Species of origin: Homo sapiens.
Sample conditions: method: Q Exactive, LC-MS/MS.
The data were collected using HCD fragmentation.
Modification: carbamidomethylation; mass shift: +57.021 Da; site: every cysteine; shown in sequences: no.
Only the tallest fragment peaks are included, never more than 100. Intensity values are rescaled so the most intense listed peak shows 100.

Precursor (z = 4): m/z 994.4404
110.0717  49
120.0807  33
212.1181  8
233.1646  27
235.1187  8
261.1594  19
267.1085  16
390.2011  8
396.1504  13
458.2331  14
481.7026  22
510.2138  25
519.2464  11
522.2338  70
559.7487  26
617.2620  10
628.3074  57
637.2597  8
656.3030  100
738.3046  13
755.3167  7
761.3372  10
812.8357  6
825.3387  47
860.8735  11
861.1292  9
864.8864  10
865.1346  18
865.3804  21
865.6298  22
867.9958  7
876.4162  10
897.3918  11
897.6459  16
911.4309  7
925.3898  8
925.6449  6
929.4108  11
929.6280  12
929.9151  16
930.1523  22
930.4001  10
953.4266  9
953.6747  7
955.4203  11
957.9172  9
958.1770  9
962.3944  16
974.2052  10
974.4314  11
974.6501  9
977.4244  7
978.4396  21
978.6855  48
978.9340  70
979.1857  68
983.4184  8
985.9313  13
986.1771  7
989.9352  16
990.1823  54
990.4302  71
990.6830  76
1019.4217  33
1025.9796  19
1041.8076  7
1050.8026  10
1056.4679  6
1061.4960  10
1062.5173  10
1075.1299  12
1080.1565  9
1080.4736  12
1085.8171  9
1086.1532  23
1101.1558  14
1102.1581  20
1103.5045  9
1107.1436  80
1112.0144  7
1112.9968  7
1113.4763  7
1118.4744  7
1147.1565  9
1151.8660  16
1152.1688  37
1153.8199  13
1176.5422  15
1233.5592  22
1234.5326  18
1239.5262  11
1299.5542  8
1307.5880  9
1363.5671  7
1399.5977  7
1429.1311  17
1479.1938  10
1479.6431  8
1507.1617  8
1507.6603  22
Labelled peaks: 656.3030 (b5) | 1107.1436 (y31^3+) | 990.6830 (prec-17^4+ 2nd isotope) | 990.4302 (prec-17^4+ isotope) | 522.2338 (y4) | 628.3074 (a5) | 990.1823 (prec-17^4+) | 110.0717 (Imm-H) | 825.3387 (y7) | 120.0807 (Imm-F) | 1019.4217 (y9) | 233.1646 (a2) | 559.7487 (y10^2+) | 510.2138 (y9^2+) | 1507.6603 (b28^2+ isotope) | 1233.5592 (b23^2+) | 481.7026 (y8^2+) | 978.4396 (b9-18) | 261.1594 (b2) | 1025.9796 (b19^2+) | 1429.1311 (b26^2+) | 989.9352 (prec-18^4+) | 267.1085 (internal EH) | 962.3944 (y8) | 1176.5422 (b22^2+) | 458.2331 (y4-64) | 396.1504 (internal EEH) | 738.3046 (y6) | 955.4203 (y9-64) | 519.2464 (b4) | 1061.4960 (b20^2+) | 617.2620 (y11^2+) | 761.3372 (y7-64) | 1050.8026 (b29^3+) | 1103.5045 (b21-17^2+) | 637.2597 (y5) | 390.2011 (b3) | 1507.1617 (b28^2+) | 235.1187 (internal HP) | 1118.4744 (y10) | 1112.0144 (b21^2+) | 911.4309 (b16^2+) | 755.3167 (y13^2+)
Best hit: FLEEHPGGEEVLREQAGGDATENFEDVGHSTDAREM[+15.9949]
Assignment confidence: 0.99
PTMs: oxidation on M36 | Molecular formula: C165H248N48O65S | Calculated mass: 3973.7297 Da | Protein match: Cytochrome b5 (CYB5A, P00167) | Protein positions: 40-75 | Neutral mass: 3973.732 Da